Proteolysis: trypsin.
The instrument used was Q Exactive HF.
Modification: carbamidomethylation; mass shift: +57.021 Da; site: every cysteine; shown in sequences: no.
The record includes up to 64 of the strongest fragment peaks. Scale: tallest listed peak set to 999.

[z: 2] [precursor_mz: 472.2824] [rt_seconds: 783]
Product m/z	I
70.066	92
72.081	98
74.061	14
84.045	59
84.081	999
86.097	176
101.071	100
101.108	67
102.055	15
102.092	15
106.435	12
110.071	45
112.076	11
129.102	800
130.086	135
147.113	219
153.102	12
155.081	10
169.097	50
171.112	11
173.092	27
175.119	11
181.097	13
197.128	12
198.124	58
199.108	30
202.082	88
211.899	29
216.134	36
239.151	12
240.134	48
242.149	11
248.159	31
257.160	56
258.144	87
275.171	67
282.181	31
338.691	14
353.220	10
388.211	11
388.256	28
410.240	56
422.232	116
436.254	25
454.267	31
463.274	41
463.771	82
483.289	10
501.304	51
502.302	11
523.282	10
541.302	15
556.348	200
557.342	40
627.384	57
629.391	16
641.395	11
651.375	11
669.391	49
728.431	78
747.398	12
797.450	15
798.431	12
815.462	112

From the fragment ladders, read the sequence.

The precursor has m/z 472.2824 and charge 2+, which gives a neutral mass of 942.550 Da.

y series (read from the C-terminus; start 19.018, water plus a proton):
y1 147.113: +128.095 = K
y2 275.171: +128.058 = Q
y3 388.256: +113.085 = L/I
y5 556.348: +168.092 = tentatively A + P, order unknown
y6 627.384: +71.036 = A
y7 728.431: +101.047 = T
y8 815.462: +87.031 = S
Difference between MH+ and the last y ion: 128.10 = K

The b ions, taken from the N-terminus, build up from a proton (1.007):
b2 216.134: +215.127 = tentatively K + S, order unknown
b? 669.391: +453.257 = a stretch that the mass alone does not identify
b? 797.450: +128.059 = Q
MH+ - H2O - last b ion: 128.10 = K

Reading, N- to C-terminus: KSTA<168.092>LQK (unresolved stretches are given as masses). L = Leu or Ile.

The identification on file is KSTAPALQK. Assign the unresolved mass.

168.092: PA, 168.090 by calculation
Calculated mass 942.550 Da; observed 942.550 Da.

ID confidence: 0.99
Labelled peaks: 84.08 = imm K-17, 129.10 = y1-18, 147.11 = y1, 556.35 = y5, 86.10 = imm L/I, 130.09 = y1-17, 815.46 = y8, 101.07 = imm Q, 70.07 = imm P, 258.14 = y2-17, 463.77 = p-17^2, 728.43 = y7, 101.11 = a1, 275.17 = y2, 84.05 = imm Q-17, 198.12 = b2-18, 627.38 = y6, 410.24 = PALQ internal, 257.16 = y2-18, 669.39 = b7, 240.13 = APA internal, 463.27 = p-18^2, 216.13 = b2, 282.18 = PAL internal, 199.11 = b2-17, 388.26 = y3, 797.45 = b8, 74.06 = imm T, 798.43 = y8-17, 651.38 = b7-18, 641.40 = a7, 353.22 = APAL internal